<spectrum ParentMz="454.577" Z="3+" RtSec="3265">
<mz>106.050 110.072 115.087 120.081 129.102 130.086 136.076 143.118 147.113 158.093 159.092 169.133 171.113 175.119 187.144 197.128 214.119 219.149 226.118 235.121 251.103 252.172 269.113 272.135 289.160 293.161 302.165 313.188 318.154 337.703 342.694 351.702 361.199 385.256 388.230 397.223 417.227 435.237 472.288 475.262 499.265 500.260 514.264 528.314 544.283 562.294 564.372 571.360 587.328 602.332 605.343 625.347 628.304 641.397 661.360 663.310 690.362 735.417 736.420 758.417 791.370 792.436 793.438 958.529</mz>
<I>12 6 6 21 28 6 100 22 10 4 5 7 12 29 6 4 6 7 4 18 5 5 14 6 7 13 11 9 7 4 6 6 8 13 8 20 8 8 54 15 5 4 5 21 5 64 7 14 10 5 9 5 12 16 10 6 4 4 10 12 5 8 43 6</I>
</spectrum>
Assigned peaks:
m/z 175.119: y1 +R
m/z 385.256: y3 +PI
m/z 472.288: y4 +S
m/z 571.360: y5 +V
m/z 514.264: b5
m/z 628.304: b6 +N
m/z 791.370: b7 +Y
m/z 158.093: y1-NH3
m/z 226.118: b2-NH3
m/z 136.076: imm. Y
Rank 1: NKDGVNYVSPIR
Chance of being right: 0.99
PTMs: none; Formula: C59H96N18O19; Share of listed intensity explained: 29%; Precursor neutral mass: 1360.709 Da; Residues the ladder does not order: N1-V5, P10-I11

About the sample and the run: Organism(s): Dreissena rostriformis bugensis. Sample conditions: material: digestive gland. Enzyme used for proteolysis: trypsin. Source instrument: Q Exactive HF-X.